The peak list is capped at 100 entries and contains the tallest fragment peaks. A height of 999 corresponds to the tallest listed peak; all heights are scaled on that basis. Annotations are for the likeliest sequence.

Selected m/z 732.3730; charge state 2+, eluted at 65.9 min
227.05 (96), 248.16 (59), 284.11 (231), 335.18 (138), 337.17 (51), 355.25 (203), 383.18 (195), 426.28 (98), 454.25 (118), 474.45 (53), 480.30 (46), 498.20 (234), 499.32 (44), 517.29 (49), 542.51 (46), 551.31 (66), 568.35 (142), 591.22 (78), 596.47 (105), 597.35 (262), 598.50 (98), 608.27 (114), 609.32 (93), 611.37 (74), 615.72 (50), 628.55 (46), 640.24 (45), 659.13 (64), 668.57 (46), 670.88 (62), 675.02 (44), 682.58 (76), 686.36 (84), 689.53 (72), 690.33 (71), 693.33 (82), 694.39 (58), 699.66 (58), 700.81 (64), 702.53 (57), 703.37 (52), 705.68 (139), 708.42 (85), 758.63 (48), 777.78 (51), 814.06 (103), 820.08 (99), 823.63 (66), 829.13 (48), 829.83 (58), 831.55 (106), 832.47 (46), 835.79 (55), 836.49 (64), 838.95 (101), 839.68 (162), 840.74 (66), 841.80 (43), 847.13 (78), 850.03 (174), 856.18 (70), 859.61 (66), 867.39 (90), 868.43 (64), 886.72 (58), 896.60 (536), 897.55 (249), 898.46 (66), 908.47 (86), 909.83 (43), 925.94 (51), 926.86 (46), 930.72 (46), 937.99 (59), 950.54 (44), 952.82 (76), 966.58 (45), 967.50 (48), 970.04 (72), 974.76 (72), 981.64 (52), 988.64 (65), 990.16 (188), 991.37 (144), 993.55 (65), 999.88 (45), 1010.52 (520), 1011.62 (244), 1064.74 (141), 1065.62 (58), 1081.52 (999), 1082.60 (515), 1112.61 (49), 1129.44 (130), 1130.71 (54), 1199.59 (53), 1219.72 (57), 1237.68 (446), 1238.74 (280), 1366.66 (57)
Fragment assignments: 248.16 y2, 335.18 y3, 498.20 y4, 597.35 y5, 896.60 y8, 1010.52 y9, 1081.52 y10, 1237.68 y12, 1366.66 y13, 227.05 b2, 284.11 b3, 383.18 b4, 454.25 b5, 568.35 b6, 867.39 b9, 966.58 b10, 1129.44 b11, 480.30 y4-H2O, 708.42 y6-H2O, 993.55 y9-NH3, 1219.72 y12-H2O, 551.31 b6-NH3, 608.27 b7-NH3, 1112.61 b11-NH3, 1199.59 b12-NH3, 355.25 a4, 426.28 a5, 499.32 y4 iso1, 598.50 y5 iso1, 868.43 b9 iso1, 897.55 y8 iso1, 1011.62 y9 iso1, 1082.60 y10 iso1, 1238.74 y12 iso1
Candidate peptides:
1) PEGVANGIEVYSTK (99%)
Mods: none | Molecular formula: C64H102N16O23 | Monoisotopic mass: 1462.7304 Da | Intensity explained: 58% | Bond coverage: 10 of 13 | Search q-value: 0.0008 | Species: Homo sapiens | Measured neutral mass: 1462.731 Da | Order taken from the database: G7-E9, T13-K14

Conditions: The sample was obtained from Homo sapiens. Sample details: material: blood plasma, immunodepleted of 14 abundant proteins. The protease here was trypsin. Run on LTQ Orbitrap Elite, fragmented with CID. The fragment scans are low resolution (about ±0.5 m/z).